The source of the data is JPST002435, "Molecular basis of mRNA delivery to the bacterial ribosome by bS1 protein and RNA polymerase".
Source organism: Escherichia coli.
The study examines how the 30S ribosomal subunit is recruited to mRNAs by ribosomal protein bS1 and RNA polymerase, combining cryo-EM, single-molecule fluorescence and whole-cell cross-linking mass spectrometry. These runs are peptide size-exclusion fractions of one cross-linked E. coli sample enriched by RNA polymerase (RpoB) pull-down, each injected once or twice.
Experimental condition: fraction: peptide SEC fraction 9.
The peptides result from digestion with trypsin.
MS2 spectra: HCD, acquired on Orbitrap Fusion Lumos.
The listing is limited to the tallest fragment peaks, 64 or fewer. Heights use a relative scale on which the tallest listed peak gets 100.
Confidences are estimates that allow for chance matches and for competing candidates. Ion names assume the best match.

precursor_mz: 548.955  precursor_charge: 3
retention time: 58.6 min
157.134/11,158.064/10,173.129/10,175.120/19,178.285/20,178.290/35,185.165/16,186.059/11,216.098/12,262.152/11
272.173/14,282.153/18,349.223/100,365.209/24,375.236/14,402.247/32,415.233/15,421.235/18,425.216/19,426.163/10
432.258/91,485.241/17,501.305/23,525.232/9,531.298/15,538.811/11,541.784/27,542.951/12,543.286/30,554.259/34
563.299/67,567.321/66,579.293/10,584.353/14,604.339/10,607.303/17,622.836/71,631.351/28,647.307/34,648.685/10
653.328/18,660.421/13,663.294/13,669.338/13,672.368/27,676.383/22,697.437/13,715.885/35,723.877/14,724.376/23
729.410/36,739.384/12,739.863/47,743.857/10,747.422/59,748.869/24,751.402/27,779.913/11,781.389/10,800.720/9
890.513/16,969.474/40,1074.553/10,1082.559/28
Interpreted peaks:
ion	m/z
y4	432.258
y5	563.299
b8	969.474
b9	1082.559
b9++	541.784
y6	676.383
y1	175.120
y5++	282.153
b8++	485.241
b10++	607.303
a2	185.165
y4-NH3	415.233
y3	375.236
b6	739.384
parent-H2O+++	542.951
Shortlist:
- VLM[Oxidation]HLETELMGTVR - 0.90
Elemental formula: C70H121N19O22S2
Calculated monoisotopic mass: 1643.8375 Da
Intensity explained: 27%
Species: Escherichia coli
Observed mass: 1643.843 Da